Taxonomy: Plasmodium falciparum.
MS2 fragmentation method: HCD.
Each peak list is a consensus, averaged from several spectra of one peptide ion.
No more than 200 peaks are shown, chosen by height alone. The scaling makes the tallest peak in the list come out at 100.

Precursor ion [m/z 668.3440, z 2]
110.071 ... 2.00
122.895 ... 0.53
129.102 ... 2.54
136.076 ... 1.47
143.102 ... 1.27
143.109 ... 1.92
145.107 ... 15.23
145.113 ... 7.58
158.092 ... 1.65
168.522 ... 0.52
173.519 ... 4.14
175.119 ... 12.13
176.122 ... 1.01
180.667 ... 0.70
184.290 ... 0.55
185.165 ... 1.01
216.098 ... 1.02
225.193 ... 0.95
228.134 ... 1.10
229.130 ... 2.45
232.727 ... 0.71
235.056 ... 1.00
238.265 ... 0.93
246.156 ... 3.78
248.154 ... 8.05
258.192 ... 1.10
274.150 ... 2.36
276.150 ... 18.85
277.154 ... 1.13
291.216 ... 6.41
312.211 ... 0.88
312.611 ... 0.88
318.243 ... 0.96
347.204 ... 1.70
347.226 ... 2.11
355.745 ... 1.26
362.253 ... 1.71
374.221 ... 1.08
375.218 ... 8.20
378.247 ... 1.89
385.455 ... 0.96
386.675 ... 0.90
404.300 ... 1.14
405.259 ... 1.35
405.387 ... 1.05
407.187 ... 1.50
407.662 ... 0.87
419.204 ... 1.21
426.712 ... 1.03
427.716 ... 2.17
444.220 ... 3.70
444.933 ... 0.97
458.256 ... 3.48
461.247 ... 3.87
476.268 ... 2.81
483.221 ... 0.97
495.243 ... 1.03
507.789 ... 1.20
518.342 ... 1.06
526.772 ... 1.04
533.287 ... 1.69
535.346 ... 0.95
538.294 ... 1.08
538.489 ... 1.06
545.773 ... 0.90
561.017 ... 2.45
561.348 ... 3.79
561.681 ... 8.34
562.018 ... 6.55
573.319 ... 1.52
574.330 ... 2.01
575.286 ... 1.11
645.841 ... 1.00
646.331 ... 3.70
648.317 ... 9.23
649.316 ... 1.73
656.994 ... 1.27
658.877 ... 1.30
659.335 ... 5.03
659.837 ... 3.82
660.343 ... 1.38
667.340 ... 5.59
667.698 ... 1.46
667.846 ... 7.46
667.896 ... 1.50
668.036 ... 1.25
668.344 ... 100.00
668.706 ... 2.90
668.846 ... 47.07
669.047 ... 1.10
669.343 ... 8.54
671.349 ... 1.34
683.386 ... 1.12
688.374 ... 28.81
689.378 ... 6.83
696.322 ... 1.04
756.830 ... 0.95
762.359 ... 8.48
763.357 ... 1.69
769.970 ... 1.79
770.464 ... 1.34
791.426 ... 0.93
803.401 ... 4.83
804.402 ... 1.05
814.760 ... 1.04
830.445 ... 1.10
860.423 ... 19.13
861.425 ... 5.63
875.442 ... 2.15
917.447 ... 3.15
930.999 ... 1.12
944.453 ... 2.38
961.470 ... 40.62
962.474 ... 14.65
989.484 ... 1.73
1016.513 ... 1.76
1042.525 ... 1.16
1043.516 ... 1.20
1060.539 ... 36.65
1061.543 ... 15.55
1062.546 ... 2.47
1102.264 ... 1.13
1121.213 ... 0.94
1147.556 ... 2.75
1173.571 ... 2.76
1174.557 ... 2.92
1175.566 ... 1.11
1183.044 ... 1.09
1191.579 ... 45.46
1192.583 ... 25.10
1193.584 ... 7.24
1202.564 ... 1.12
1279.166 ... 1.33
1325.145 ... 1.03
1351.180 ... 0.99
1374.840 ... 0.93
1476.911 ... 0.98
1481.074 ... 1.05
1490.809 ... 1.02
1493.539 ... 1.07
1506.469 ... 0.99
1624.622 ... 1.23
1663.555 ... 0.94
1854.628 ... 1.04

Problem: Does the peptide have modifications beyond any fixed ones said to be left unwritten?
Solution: Yes, the peptide is modified: an iTRAQ 4-plex tag on the N-terminus.

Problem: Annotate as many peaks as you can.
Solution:
175.119  y(1)
246.156  y(2)
347.204  y(3)
461.247  y(4)
574.330  y(5)
688.374  y(6)
803.401  y(7)
860.423  y(8)
961.470  y(9)
1060.539  y(10)
276.150  b(1)
375.218  b(2)
476.268  b(3)
533.287  b(4)
648.317  b(5)
762.359  b(6)
875.442  b(7)
989.484  b(8)
158.092  y(1)-NH3
229.130  y(2)-NH3
444.220  y(4)-NH3
671.349  y(6)-NH3
1042.525  y(10)-H2O
1043.516  y(10)-NH3
458.256  b(3)-H2O
248.154  a(1)
347.226  a(2)
659.335  p-H2O++
668.344  p++
216.098  NT internal
228.134  NI internal
145.107  whole tag
176.122  y(1) iso1
277.154  b(1) iso1
649.316  b(5) iso1
659.837  p-H2O++ iso1
660.343  p-H2O++ iso2
668.846  p++ iso1
669.343  p++ iso2
689.378  y(6) iso1
763.357  b(6) iso1
804.402  y(7) iso1
861.425  y(8) iso1
962.474  y(9) iso1
1061.543  y(10) iso1
1062.546  y(10) iso2

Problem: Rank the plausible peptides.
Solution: {"[iTRAQ4plex]-MVTGDNINTAR": "99%"}

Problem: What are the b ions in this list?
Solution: b1, b2, b3, b4, b5, b6, b7 and b8.

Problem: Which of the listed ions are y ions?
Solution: y1, y2, y3, y4, y5, y6, y7, y8, y9 and y10.

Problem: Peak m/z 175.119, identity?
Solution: Assignment for m/z 175.119: y(1), i.e. the last residue (R), charge 1+.